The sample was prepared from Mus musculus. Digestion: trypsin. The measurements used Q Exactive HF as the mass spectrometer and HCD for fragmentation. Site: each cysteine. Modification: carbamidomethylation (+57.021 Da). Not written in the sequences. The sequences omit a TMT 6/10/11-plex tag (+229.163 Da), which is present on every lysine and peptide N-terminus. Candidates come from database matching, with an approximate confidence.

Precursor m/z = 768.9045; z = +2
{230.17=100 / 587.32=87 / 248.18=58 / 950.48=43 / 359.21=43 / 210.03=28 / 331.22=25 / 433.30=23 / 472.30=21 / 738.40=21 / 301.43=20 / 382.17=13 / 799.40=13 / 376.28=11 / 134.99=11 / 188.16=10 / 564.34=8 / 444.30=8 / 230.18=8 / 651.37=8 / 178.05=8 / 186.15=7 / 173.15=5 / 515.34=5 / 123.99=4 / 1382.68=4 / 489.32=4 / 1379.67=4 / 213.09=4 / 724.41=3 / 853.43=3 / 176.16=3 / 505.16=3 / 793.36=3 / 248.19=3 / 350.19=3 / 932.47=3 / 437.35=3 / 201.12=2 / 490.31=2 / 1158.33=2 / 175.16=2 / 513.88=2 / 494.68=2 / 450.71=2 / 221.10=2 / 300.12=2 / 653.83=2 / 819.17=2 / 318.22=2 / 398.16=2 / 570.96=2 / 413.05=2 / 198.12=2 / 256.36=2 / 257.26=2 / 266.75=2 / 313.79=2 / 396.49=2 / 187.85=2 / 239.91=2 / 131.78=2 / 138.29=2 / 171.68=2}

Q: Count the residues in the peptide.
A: Its length is 10 residues.

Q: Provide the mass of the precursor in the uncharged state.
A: The m/z less the proton mass (1.00728), all multiplied by 2, is 1535.794 Da.

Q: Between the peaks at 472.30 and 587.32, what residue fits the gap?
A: The spacing comes out at 115.02. That corresponds to aspartate (D), residue mass 115.03.

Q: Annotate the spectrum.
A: 376.28: y1 +K, 433.30: y2 +G, 564.34: y3 +M, 651.37: y4 +S, 738.40: y5 +S, 853.43: y6 +D, 950.48: y7 +P, 359.21: b1 +E, 472.30: b2 +L, 587.32: b3 +D, 799.40: b5 +PD, 932.47: y7-H2O, 331.22: a1, 444.30: a2, 213.09: int. DP, 300.12: int. PDS, 230.17: intact tag

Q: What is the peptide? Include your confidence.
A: ELDPDSSMGK
P(correct): 99%
Other possibilities: n/a

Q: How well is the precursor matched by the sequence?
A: The m/z calculates to 768.9026, so the error is +2.4 ppm.

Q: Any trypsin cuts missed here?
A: The peptide contains none.

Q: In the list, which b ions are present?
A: b1, b2, b3 and b5.